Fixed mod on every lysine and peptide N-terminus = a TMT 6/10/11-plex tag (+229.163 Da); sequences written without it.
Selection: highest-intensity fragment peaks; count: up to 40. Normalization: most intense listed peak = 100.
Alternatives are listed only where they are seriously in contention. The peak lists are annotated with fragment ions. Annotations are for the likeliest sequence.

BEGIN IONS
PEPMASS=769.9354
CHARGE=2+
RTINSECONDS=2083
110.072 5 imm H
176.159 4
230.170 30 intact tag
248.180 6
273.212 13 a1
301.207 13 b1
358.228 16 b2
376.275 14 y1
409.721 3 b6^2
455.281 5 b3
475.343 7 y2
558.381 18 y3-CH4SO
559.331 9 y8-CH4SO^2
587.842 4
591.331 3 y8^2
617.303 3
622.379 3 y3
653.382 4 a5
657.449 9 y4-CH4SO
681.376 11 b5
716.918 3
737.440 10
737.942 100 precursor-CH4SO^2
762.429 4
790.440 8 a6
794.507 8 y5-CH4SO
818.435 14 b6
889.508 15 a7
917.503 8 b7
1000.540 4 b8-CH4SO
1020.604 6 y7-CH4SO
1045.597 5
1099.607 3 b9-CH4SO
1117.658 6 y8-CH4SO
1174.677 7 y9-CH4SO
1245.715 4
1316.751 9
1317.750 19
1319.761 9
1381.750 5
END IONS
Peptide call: AGPPEHVM[Oxidation]VK
ID confidence: high
Modified residues: oxidation on M8
Chemical formula: C63[13C]8H117N15[15N]2O18S
Calculated monoisotopic mass: 1537.8692 Da
Mass error: -8.4 ppm
Explained intensity: 80%
Cleavages seen: 8 of 9
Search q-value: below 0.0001
Taxon: Equus caballus

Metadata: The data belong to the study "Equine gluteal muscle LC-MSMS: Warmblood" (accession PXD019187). The sample material stems from Equus caballus. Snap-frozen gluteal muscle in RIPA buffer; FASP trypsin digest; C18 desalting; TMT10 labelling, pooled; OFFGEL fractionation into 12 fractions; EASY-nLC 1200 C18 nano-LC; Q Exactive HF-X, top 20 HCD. Conditions of this sample: strain: Warmblood; material: gluteus medius muscle; mixed groups: myofibrillar myopathy and control horses in one TMT10 set; extract: RIPA buffer protein extract, tryptic peptides. Proteins were cut into peptides with trypsin.